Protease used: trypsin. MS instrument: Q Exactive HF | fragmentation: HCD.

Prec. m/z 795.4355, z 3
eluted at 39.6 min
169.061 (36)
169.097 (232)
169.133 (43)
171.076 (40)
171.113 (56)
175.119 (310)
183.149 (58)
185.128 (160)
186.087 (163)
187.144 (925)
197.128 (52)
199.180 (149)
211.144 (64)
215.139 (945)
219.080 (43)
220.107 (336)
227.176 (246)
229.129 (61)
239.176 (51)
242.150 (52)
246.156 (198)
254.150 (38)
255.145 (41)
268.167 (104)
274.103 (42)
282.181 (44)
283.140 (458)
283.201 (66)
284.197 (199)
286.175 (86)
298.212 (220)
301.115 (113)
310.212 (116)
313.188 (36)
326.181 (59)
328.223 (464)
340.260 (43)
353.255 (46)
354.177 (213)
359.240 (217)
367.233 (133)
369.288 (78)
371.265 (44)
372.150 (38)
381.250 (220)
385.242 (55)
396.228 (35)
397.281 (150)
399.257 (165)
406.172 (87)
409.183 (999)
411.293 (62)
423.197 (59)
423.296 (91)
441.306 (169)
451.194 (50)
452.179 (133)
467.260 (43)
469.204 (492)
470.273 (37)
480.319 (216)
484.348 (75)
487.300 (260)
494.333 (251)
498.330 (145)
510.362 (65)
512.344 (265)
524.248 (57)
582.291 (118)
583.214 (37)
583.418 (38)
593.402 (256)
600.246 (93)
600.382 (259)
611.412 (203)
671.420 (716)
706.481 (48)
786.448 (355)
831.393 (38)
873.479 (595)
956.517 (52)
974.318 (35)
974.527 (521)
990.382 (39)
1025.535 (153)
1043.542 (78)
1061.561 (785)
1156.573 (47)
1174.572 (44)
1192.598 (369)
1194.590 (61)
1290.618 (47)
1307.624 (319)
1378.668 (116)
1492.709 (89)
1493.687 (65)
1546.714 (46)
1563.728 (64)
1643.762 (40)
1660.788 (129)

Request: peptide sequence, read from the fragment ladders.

The precursor m/z of 795.4355 at charge 3+ translates to a neutral mass of 2383.285 Da.

y ladder as read from the C-terminus, with water plus a proton (19.018) as the base:
y1 175.119: +156.101 = R
y2 246.156: +71.037 = A
y3 359.240: +113.084 = L/I
y4 487.300: +128.060 = Q
y5 600.382: +113.082 = L/I
y6 671.420: +71.038 = A
y7 786.448: +115.028 = D
y8 873.479: +87.031 = S
y9 974.527: +101.048 = T
y10 1061.561: +87.034 = S
y11 1192.598: +131.037 = M
y12 1307.624: +115.026 = D
y13 1378.668: +71.044 = A
y14 1492.709: +114.041 = N
y16 1660.788: +168.079 = a gap that fits A + P (order open)
Interval from the last y ion to the full peptide (MH+): 723.50 = a gap (residues unknown)

b fragments, read from the N-terminus, starting with one proton (1.007):
b2 215.139: +214.132 = a gap that fits L/I + T (order open)
b3 328.223: +113.084 = L/I
b4 441.306: +113.083 = L/I
b5 512.344: +71.038 = A
b6 611.412: +99.068 = V

Between the cleavages of b 611.412 and y 1660.788, by the precursor mass: 113.10 = L/I

Reading, N- to C-terminus: {214.132}LLAVL{168.079}NADMSTSDALQLAR (unresolved stretches are given as masses). I and L are not distinguished.

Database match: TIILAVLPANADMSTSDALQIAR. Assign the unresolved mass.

214.132 Da is TI, whose residues add up to 214.132.
168.079 Da is PA, whose residues add up to 168.090.
The peptide's calculated mass is 2383.278 Da.

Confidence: 0.99
Peaks accounted for:
* 215.139 = b2
* 187.144 = a2
* 1061.561 = y10
* 671.420 = y6
* 873.479 = y8
* 974.527 = y9
* 469.204 = internal-PANAD
* 328.223 = b3
* 283.140 = internal-PAN
* 1192.598 = y11
* 786.448 = y7
* 1307.624 = y12
* 175.119 = y1
* 512.344 = b5
* 487.300 = y4
* 600.382 = y5
* 593.402 = b6-H2O
* 494.333 = b5-H2O
* 227.176 = internal-II
* 169.097 = internal-PA
* 298.212 = internal-ILA
* 381.250 = internal-AVLP
* 359.240 = y3
* 354.177 = internal-PANA
* 611.412 = b6
* 284.197 = internal-LAV
* 246.156 = y2
* 441.306 = b4
* 186.087 = internal-AN
* 185.128 = internal-LA
* 397.281 = internal-ILAV
* 199.180 = internal-II-CO
* 1660.788 = y16
* 310.212 = b3-H2O
* 1378.668 = y13
* 301.115 = internal-NAD
* 600.246 = internal-PANADM
* 423.296 = b4-H2O
* 1492.709 = y14
* 1043.542 = y10-H2O
* 484.348 = a5
* 211.144 = internal-LP
* 229.129 = y2-NH3
* 183.149 = internal-LP-CO
* 171.113 = internal-AV
* 197.128 = b2-H2O
* 956.517 = y9-H2O
* 242.150 = internal-LQ
* 706.481 = b7-H2O
* 1546.714 = y15-NH3
* 282.181 = internal-LPA
* 219.080 = internal-MS
* 340.260 = internal-IIL
* 274.103 = internal-SDA
* 1643.762 = y16-NH3
* 372.150 = internal-ANAD
* 583.418 = a6
* 470.273 = y4-NH3
* 313.188 = internal-ALQ